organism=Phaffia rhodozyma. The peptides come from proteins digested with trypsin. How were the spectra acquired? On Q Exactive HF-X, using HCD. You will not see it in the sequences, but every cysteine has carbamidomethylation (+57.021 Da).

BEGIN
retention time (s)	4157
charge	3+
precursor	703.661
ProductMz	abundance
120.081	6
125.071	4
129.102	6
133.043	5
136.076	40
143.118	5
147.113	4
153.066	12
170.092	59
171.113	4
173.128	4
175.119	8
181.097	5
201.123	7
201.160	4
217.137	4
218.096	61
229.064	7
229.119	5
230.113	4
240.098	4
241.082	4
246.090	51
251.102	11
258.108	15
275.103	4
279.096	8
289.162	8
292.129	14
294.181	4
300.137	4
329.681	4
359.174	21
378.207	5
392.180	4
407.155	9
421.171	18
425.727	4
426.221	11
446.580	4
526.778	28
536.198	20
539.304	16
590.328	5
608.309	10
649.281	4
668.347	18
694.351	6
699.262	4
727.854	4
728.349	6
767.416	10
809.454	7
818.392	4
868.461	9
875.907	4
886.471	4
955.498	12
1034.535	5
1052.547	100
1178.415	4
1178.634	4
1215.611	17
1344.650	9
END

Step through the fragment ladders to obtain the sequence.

With a charge of 3+, the precursor at m/z 703.661 amounts to 2107.961 Da as a neutral molecule.

y ladder, read from the C-terminal end, beginning with water plus a proton (19.018):
y1 175.119: +156.101 = R
y2 289.162: +114.043 = N
y3 426.221: +137.059 = H
y4 539.304: +113.083 = L/I
y5 668.347: +129.043 = E
y6 767.416: +99.069 = V
y7 868.461: +101.045 = T
y8 955.498: +87.037 = S
y9 1052.547: +97.049 = P
y10 1215.611: +163.064 = Y
y11 1344.650: +129.039 = E
MH+ minus the last y ion: 764.32 = unidentified residues

The b series is read from the N-terminus and starts from a proton (1.007):
b2 246.090: +245.083 = perhaps M + N (order unknown)
b3 359.174: +113.084 = L/I

Between the cleavages of b 359.174 and y 1344.650, by the precursor mass: 406.15 = unidentified residues

So far the sequence reads (245.083 Da)L(406.15 Da)EYPSTVELHNR, with masses in place of the unread parts. Each L may be isoleucine.

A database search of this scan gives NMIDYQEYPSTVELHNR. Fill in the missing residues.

245.083: NM, 245.083 by calculation
406.15: DYQ, 406.149 by calculation
Peptide mass: 2107.963 Da (calculated).

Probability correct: 0.99
Ion assignments:
  1052.547 y9
  218.096 a2
  246.090 b2
  136.076 immonium Y
  526.778 y9++
  359.174 b3
  536.198 int. DYQE
  668.347 y5
  421.171 int. YQE
  1215.611 y10
  539.304 y4
  258.108 int. QE
  292.129 int. YQ
  955.498 y8
  426.221 y3
  251.102 int. DY-CO
  767.416 y6
  608.309 y10++
  1344.650 y11
  407.155 int. DYQ
  868.461 y7
  289.162 y2
  175.119 y1
  279.096 int. DY
  201.123 int. TV
  229.064 b2-NH3
  728.349 y12-NH3++
  1034.535 y9-H2O
  229.119 int. ID
  230.113 int. QE-CO
  727.854 y12-H2O++
  392.180 int. IDY
  173.128 int. TV-CO
  818.392 y13++
  875.907 y14++
  240.098 int. QE-H2O
  425.727 y7-H2O++